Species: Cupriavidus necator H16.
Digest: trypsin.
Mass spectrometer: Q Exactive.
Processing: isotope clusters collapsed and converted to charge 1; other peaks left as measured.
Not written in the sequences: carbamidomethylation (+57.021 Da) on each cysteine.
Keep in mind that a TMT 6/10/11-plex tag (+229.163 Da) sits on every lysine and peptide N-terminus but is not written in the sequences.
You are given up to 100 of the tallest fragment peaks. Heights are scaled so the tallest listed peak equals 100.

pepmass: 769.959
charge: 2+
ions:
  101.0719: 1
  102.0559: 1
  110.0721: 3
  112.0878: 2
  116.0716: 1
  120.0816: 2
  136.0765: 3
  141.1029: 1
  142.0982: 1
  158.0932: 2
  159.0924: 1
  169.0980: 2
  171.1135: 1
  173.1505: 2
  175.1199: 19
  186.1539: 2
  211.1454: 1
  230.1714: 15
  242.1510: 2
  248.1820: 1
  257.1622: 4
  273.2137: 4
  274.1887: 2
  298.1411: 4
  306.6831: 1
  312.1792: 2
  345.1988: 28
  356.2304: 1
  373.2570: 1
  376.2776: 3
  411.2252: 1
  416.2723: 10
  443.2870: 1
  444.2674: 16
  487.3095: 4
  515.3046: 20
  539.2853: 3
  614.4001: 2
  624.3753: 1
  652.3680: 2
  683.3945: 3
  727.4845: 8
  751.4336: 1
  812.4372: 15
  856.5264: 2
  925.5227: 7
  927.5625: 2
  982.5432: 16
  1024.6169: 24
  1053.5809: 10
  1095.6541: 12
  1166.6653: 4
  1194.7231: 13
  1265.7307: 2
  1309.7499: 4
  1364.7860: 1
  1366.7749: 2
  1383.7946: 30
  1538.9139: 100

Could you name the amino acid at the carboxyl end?
Residue: arginine (R).

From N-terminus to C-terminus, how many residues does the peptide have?
Residues: 13.

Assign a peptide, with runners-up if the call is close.
DVAPAELGALVVR
Conf.: 99%

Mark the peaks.
imm(E) 102.06 | imm(R-NH3) 112.09 | AP-CO internal 141.10 | y1-NH3+ 158.09 | AP internal 169.10 | VA internal 171.11 | y1+ 175.12 | whole tag 230.17 | LGA internal 242.15 | y2-NH3+ 257.16 | y2+ 274.19 | PAE internal 298.14 | b1+ 345.20 | y3-NH3+ 356.23 | y3+ 373.26 | PAEL internal 411.23 | a2+ 416.27 | b2+ 444.27 | a3+ 487.31 | b3+ 515.30 | PAELGA internal 539.29 | y6+ 614.40 | b5+ 683.39 | y7+ 727.48 | b6+ 812.44 | y8+ 856.53 | b7+ 925.52 | y9+ 927.56 | b8+ 982.54 | y10+ 1024.62 | b9+ 1053.58 | y11+ 1095.65 | b10+ 1166.67 | y12+ 1194.72 | b11+ 1265.73 | parent+ 1538.91

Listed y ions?
y1, y2, y3, y6, y7, y8, y9, y10, y11 and y12.